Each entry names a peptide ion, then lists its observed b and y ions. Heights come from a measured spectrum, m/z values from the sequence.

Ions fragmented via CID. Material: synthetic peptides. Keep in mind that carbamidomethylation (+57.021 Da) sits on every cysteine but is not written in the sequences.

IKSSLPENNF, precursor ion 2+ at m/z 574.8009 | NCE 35
166.086 [1] "y1"
242.186 [4] "b2"
265.171 [1] "b5^2+"
280.129 [2] "y2"
313.697 [1] "b6^2+"
329.218 [1] "b3"
378.219 [1] "b7^2+"
394.172 [2] "y3"
416.250 [14] "b4"
435.240 [1] "b8^2+"
518.259 [1] "y9^2+"
523.215 [1] "y4"
529.334 [68] "b5"
620.267 [100] "y5"
626.387 [2] "b6"
733.352 [4] "y6"
755.430 [4] "b7"
820.384 [1] "y7"
869.473 [4] "b8"
907.416 [9] "y8"
983.516 [3] "b9"
1035.510 [1] "y9"

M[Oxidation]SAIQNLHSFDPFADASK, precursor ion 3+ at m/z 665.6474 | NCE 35
210.608 [1] "y4^2+"
234.145 [1] "y2"
235.075 [11] "b2"
246.127 [1] "y5^2+"
305.182 [4] "y3"
306.112 [8] "b3"
368.187 [11] "y7^2+"
419.196 [5] "b4"
420.209 [2] "y4"
425.701 [3] "y8^2+"
456.224 [3] "b8^2+"
491.246 [6] "y5"
499.740 [2] "b9^2+"
542.751 [2] "y10^2+"
547.254 [2] "b5"
611.280 [14] "y11^2+"
630.788 [17] "b11^2+"
638.314 [30] "y6"
679.314 [1] "b12^2+"
724.844 [21] "y13^2+"
735.367 [41] "y7"
752.848 [4] "b13^2+"
774.381 [3] "b7"
845.880 [100] "b15^2+"
850.394 [10] "y8"
880.934 [77] "y16^2+"
881.399 [77] "b16^2+"
911.440 [1] "b8"
924.450 [14] "y17^2+"
924.915 [14] "b17^2+"
997.463 [6] "y9"
998.472 [3] "b9"
1084.495 [12] "y10"
1145.541 [1] "b10"
1221.553 [3] "y11"
1260.568 [2] "b11"
1334.638 [1] "y12"
1448.680 [1] "y13"

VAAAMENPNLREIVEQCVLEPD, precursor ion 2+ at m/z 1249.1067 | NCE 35
360.140 [1] "y3"
444.228 [1] "b5"
473.224 [2] "y4"
572.293 [3] "y5"
573.270 [4] "b6"
584.301 [2] "b11^2+"
687.313 [6] "b7"
705.364 [3] "b13^2+"
732.323 [10] "y6"
754.898 [2] "b14^2+"
784.366 [3] "b8"
800.406 [3] "y13^2+"
819.419 [4] "b15^2+"
857.427 [1] "y14^2+"
860.382 [13] "y7"
898.409 [5] "b9"
905.954 [2] "y15^2+"
962.975 [2] "y16^2+"
989.424 [19] "y8"
1011.493 [14] "b10"
1012.998 [25] "b18^2+"
1027.497 [7] "y17^2+"
1088.493 [13] "y9"
1093.017 [3] "y18^2+"
1128.535 [4] "y19^2+"
1164.054 [2] "y20^2+"
1167.594 [15] "b11"
1199.573 [3] "y21^2+"
1201.577 [2] "y10"
1296.636 [8] "b12"
1330.620 [1] "y11"
1409.721 [62] "b13"
1486.721 [7] "y12"
1508.789 [100] "b14"
1599.805 [3] "y13"
1637.832 [38] "b15"
1713.848 [1] "y14"
1765.890 [34] "b16"
1810.900 [7] "y15"
1924.943 [3] "y16"
1925.921 [8] "b17"

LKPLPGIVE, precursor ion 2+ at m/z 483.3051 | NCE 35
148.060 [7] "y1"
242.186 [39] "b2"
247.129 [20] "y2"
275.192 [1] "b5^2+"
303.702 [1] "b6^2+"
339.239 [2] "b3"
360.213 [4] "y3"
360.244 [4] "b7^2+"
409.779 [17] "b8^2+"
417.234 [2] "y4"
426.763 [1] "y8^2+"
452.323 [17] "b4"
514.287 [45] "y5"
549.376 [2] "b5"
606.397 [1] "b6"
627.371 [1] "y6"
719.481 [34] "b7"
724.424 [100] "y7"
818.550 [25] "b8"
852.519 [1] "y8"

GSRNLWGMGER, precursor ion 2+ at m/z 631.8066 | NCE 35
275.126 [1] "y5^2+"
301.162 [18] "b3"
304.162 [3] "y2"
361.183 [18] "y3"
368.166 [2] "y6^2+"
386.198 [1] "b7^2+"
415.205 [17] "b4"
451.719 [2] "b8^2+"
480.229 [3] "b9^2+"
481.729 [6] "y8^2+"
492.223 [17] "y4"
528.289 [28] "b5"
544.751 [11] "b10^2+"
549.245 [97] "y5"
559.780 [17] "y9^2+"
603.296 [37] "y10^2+"
714.368 [45] "b6"
735.324 [100] "y6"
771.390 [18] "b7"
848.408 [41] "y7"
902.430 [36] "b8"
959.452 [14] "b9"
962.451 [74] "y8"
1088.494 [85] "b10"
1118.552 [1] "y9"

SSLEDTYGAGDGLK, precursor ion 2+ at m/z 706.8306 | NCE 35
260.197 [1] "y2"
288.155 [4] "b3"
309.166 [1] "y7^2+"
317.218 [11] "y3"
417.198 [15] "b4"
432.245 [7] "y4"
441.222 [1] "y9^2+"
489.267 [42] "y5"
532.225 [14] "b5"
560.304 [21] "y6"
563.257 [2] "y11^2+"
617.325 [100] "y7"
619.799 [62] "y12^2+"
633.273 [20] "b6"
663.315 [2] "y13^2+"
780.389 [57] "y8"
796.336 [27] "b7"
853.357 [8] "b8"
881.436 [37] "y9"
924.395 [17] "b9"
981.416 [4] "b10"
996.463 [72] "y10"
1096.443 [9] "b11"
1125.506 [40] "y11"
1153.464 [1] "b12"
1238.590 [5] "y12"
1266.548 [10] "b13"
1325.622 [1] "y13"

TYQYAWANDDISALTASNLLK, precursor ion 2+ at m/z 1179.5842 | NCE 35
373.281 [2] "y3"
393.177 [3] "b3"
487.324 [5] "y4"
509.301 [1] "y10^2+"
556.240 [7] "b4"
565.843 [1] "y11^2+"
574.356 [19] "y5"
623.356 [1] "y12^2+"
627.277 [14] "b5"
645.393 [17] "y6"
737.891 [1] "y14^2+"
746.441 [52] "y7"
773.410 [1] "y15^2+"
813.357 [20] "b6"
859.525 [35] "y8"
866.449 [15] "y16^2+"
884.394 [17] "b7"
930.562 [27] "y9"
983.499 [7] "y18^2+"
998.437 [7] "b8"
1017.594 [74] "y10"
1047.529 [18] "y19^2+"
1113.464 [8] "b9"
1130.678 [17] "y11"
1228.491 [8] "b10"
1245.705 [18] "y12"
1341.575 [23] "b11"
1360.732 [21] "y13"
1428.607 [8] "b12"
1474.775 [63] "y14"
1499.644 [9] "b13"
1545.812 [100] "y15"
1612.728 [22] "b14"
1713.776 [10] "b15"
1731.891 [57] "y16"
1784.813 [11] "b16"
1802.928 [20] "y17"
1871.845 [3] "b17"
1965.992 [7] "y18"
1985.888 [2] "b18"